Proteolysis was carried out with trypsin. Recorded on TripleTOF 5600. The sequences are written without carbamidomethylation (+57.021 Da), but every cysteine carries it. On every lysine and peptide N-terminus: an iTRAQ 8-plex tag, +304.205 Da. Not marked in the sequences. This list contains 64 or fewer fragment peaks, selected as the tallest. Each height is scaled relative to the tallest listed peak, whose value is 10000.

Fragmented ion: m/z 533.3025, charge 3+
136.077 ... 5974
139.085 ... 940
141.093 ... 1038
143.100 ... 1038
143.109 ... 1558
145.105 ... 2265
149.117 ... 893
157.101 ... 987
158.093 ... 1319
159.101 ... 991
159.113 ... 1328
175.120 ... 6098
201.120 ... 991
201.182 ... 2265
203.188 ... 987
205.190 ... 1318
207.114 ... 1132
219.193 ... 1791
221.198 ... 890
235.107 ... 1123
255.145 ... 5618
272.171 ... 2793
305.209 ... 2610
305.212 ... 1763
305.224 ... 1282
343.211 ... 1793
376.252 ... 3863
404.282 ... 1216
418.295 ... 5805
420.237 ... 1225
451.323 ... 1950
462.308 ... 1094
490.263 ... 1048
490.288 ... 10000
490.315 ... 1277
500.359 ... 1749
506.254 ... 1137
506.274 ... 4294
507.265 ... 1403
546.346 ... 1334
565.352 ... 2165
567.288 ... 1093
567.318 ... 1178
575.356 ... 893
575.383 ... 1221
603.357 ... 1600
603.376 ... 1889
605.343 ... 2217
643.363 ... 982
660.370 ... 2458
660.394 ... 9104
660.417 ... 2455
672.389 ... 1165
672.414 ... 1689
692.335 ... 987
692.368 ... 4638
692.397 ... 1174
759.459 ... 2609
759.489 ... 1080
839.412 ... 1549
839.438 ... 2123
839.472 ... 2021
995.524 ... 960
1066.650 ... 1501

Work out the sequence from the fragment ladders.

The precursor is at m/z 533.3025, its charge is 3+, and its neutral mass is 1596.886 Da.

y series, reading in from the C-terminus, initial value water plus a proton (19.018):
y1 175.120: +156.102 = R
y2 272.171: +97.051 = P
y3 343.211: +71.040 = A
y4 506.274: +163.063 = Y
y5 605.343: +99.069 = V
y6 692.368: +87.025 = S
y7 839.438: +147.070 = F
y ion 995.524: +156.086 = tentatively R, or G + V, order unknown
Last y ion to whole peptide (MH+): 602.37 = a gap, not read here

b ions: N-terminus first, starting mass one proton (1.007):
b1 376.252: +375.245 = A with the terminal +304.21
b2 490.288: +114.036 = N
b3 603.376: +113.088 = L/I
b4 660.394: +57.018 = G
b5 759.459: +99.065 = V

Spectrum assigned to ANLGVFSVYAPR (calc. 1596.893 Da). Caveat: nothing in these steps tells L from I.

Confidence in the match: very strong
Ions assigned: imm(Y) at 136.077 | y1-NH3 at 158.093 | y1 at 175.120 | internal FS-CO at 207.114 | internal FS at 235.107 | y2-NH3 at 255.145 | y2 at 272.171 | intact tag at 305.212 | y3 at 343.211 | b1 at 376.252 | b2 at 490.288 | y4 at 506.274 | a3 at 575.383 | b3 at 603.376 | y5 at 605.343 | b4-NH3 at 643.363 | b4 at 660.394 | y6 at 692.368 | b5 at 759.459 | y7 at 839.438 | y9 at 995.524